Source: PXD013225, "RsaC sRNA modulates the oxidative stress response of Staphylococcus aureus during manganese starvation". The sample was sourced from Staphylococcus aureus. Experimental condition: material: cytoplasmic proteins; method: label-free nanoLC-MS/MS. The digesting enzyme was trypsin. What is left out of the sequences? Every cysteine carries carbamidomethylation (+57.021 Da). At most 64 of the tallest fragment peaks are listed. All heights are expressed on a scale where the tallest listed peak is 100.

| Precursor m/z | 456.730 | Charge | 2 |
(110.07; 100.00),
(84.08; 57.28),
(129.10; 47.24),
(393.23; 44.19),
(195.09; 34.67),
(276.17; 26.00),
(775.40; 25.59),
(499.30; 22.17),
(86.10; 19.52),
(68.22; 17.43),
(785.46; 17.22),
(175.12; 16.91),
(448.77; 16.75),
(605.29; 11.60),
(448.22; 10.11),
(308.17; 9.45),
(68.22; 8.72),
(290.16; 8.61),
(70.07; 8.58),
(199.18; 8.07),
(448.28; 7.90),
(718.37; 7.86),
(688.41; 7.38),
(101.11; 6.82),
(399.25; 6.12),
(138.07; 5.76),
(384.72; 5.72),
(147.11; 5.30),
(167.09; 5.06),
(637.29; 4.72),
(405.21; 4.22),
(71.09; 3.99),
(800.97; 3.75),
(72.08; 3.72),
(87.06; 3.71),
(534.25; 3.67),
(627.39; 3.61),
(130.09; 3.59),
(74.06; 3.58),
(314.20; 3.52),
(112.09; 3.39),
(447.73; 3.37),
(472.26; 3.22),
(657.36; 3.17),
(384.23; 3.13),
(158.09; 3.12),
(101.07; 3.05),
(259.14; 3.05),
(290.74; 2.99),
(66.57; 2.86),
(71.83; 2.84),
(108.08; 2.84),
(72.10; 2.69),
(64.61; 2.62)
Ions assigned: 175.12 y1 | 276.17 y2 | 405.21 y3 | 534.25 y4 | 605.29 y5 | 718.37 y6 | 775.40 y7 | 195.09 b2 | 308.17 b3 | 637.29 b6 | 158.09 y1-NH3 | 259.14 y2-NH3 | 290.16 b3-H2O | 167.09 a2 | 447.73 precursor-H2O 2+ | 448.22 precursor-NH3 2+ | 74.06 immonium T | 86.10 immonium L/I | 110.07 immonium H | 112.09 immonium R-NH3
Best hit: HGLAEETR, 0.99
Backbone bonds with an ion: 7 of 7
Species: Staphylococcus aureus
Stretches of unproven order: none